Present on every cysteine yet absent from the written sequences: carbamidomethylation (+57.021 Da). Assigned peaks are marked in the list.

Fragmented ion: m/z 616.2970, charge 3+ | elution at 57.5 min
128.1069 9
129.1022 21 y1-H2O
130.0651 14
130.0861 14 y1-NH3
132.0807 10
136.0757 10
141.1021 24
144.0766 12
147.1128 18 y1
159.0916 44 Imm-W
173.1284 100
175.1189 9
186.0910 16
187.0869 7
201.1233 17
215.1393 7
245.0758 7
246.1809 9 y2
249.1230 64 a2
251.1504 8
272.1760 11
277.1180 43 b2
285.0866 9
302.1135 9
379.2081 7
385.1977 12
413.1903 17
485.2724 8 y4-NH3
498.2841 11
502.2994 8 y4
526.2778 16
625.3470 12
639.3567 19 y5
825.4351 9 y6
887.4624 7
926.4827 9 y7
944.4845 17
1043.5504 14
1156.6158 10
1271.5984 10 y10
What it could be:
- FELWDETTWHQQVK (confidence 0.99)
Mods: none; Precursor mass error: +0.3 ppm; Backbone bonds with an ion: 8 of 13; From protein: Transcriptional regulator MraZ (mraZ, P65435); Protein positions: 117-130; Species: Escherichia coli; Neutral mass: 1845.869 Da

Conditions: Species: Escherichia coli. Proteolysis: trypsin. Acquisition details: instrument Q Exactive, fragmentation HCD.